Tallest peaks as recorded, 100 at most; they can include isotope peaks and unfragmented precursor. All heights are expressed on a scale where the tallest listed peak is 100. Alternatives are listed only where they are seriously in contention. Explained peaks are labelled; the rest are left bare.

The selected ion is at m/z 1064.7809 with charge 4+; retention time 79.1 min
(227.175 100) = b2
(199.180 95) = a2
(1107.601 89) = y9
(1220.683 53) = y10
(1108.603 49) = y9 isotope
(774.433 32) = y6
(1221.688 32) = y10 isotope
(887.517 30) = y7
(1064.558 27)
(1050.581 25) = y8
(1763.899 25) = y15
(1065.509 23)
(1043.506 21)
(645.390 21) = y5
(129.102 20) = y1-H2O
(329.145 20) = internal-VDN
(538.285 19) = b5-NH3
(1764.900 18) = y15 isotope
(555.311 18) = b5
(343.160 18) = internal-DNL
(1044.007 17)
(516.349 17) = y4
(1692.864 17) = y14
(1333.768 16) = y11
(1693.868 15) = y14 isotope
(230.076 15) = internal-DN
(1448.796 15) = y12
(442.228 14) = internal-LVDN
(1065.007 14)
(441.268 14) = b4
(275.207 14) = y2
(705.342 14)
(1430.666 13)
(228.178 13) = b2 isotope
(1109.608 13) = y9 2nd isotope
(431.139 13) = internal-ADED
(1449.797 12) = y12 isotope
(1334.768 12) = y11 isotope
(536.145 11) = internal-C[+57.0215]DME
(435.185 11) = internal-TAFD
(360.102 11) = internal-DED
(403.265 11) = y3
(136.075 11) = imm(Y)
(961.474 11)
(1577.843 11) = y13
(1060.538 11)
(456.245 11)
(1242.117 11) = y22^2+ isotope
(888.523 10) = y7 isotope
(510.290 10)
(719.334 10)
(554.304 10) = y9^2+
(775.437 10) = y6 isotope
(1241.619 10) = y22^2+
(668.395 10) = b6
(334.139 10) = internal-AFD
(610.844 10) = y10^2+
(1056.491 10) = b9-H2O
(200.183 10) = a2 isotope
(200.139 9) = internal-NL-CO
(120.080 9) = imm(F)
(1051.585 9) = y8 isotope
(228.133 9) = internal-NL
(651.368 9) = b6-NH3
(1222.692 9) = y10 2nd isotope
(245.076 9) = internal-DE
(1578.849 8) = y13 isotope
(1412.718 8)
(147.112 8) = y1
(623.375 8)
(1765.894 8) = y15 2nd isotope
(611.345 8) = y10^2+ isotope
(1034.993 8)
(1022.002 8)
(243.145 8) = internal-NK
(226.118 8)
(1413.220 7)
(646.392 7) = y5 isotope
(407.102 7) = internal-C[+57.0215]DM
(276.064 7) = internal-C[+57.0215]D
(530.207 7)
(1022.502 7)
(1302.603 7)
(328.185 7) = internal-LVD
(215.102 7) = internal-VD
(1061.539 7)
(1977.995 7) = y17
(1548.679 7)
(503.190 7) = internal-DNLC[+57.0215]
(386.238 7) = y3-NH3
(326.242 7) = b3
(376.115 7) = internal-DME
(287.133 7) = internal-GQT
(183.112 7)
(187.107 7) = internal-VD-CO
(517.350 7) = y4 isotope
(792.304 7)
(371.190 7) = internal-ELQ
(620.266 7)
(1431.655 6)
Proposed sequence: ILVDNLC[+57.0215]DMEMVNKVGQTAFDVADEDILGYLEELQKK (99%)
Modified residues: carbamidomethylation on C7 | Formula: C185H299N45O63S3 | Theoretical neutral mass: 4255.0738 Da | Precursor mass error: +4.8 ppm | Share of listed intensity explained: 81% | Species: Homo sapiens | Measured neutral mass: 4255.094 Da | Residues whose order the peaks leave open: C7-V15, G16-F20, D21-V22

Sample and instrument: The sample material stems from Homo sapiens. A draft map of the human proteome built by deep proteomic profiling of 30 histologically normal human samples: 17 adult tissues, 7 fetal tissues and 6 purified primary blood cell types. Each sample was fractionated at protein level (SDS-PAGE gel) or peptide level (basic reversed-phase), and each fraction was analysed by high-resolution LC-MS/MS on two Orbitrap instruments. Conditions of this sample: clinical group: histologically normal; time: fetal; material: testis; extract: basic reversed-phase peptide fractionation; method: basic reversed-phase fractionation, LTQ Orbitrap Elite; fraction: 21. Proteins were digested with trypsin. MS/MS fragmentation: HCD.